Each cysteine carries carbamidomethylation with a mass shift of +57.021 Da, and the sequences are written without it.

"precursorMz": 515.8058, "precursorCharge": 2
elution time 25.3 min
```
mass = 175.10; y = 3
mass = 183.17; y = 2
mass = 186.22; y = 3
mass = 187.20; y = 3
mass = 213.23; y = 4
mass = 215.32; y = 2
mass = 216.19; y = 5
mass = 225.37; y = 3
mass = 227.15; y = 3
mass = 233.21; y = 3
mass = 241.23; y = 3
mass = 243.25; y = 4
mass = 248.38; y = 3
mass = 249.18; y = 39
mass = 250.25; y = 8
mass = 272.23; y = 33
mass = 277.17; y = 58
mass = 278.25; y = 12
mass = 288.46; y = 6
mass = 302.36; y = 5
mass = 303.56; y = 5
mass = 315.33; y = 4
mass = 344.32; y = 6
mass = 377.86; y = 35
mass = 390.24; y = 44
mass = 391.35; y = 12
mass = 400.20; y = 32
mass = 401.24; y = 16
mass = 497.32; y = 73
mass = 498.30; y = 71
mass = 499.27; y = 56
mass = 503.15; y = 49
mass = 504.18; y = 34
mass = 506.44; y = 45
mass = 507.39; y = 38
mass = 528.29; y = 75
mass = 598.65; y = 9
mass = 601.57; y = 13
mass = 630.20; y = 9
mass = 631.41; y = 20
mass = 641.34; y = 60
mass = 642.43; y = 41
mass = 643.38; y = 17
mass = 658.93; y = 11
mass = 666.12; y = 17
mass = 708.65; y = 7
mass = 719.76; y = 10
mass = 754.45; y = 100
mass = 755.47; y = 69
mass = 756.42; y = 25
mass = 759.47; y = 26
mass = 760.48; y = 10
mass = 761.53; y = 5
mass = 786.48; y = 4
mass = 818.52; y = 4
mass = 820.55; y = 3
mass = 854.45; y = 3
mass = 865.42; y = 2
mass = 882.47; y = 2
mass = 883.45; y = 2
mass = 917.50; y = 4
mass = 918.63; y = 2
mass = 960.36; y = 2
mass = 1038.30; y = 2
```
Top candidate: LYIIQQPR, 0.50; alternatively LYLIQQPR, 0.50
Neutral mass: 1029.597 Da
Labelled peaks (first sequence):
  754.45 y6
  528.29 y4
  641.34 y5
  277.17 b2
  390.24 b3
  249.18 a2
  377.86 y6(2+)
  272.23 y2
  400.20 y3
  759.47 b6
  631.41 b5
  391.35 b3 iso1
  760.48 b6 iso1
  917.50 y7
  175.10 y1
  918.63 y7 iso1

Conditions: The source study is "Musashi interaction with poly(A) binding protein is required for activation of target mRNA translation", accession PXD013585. The material is from Xenopus laevis. Sample conditions: material: oocytes; extract: glutathione pull-down, in-gel tryptic digest. The digest was prepared with trypsin. Mass spectrometer used: LTQ Orbitrap Velos. Low-resolution MS/MS; allow 0.5 m/z on fragment masses.